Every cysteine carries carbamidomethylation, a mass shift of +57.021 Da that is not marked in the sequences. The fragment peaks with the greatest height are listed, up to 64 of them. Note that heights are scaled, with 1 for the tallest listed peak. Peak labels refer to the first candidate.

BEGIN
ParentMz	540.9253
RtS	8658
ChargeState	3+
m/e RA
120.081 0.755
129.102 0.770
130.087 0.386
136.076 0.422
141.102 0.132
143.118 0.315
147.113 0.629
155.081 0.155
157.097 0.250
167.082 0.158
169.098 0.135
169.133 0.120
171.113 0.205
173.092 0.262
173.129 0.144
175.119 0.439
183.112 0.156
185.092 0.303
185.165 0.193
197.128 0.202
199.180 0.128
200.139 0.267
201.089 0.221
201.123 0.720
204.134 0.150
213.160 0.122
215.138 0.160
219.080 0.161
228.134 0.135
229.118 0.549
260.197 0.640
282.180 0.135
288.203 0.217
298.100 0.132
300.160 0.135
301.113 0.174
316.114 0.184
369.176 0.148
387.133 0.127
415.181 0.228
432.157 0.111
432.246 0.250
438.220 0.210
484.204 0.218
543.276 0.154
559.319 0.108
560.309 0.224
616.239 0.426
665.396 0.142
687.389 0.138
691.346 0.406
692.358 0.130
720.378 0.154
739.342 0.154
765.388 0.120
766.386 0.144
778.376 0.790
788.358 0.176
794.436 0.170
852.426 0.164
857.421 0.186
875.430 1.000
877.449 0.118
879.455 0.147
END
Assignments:
- 147.11: y1 +K
- 260.20: y2 +L
- 432.25: y4 +GD
- 560.31: y5 +Q
- 691.35: y6 +M
- 778.38: y7 +S
- 875.43: y8 +P
- 438.22: y8++
- 229.12: b2 +VE
- 300.16: b3 +A
- 415.18: b4 +D
- 129.10: y1-H2O
- 130.09: y1-NH3
- 543.28: y5-NH3
- 857.42: y8-H2O
- 201.12: a2
- 301.11: internal-QGD
- 316.11: internal-EAD
- 432.16: internal-MQGD
- 616.24: internal-PSMQGD
Sequence: VEADMSLPSMQGDLK, probability 99%
Calculated mass: 1619.7535 Da
Cleavages seen: 10 of 14
From protein: Protein AHNAK2 (AHNAK2, Q8IVF2)
Organism: Homo sapiens
Measured neutral mass: 1619.754 Da

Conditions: Taxon: Homo sapiens. Sample details: material: cell line; strain: OVKATE. The digestion used trypsin. Note that fragmentation was by HCD.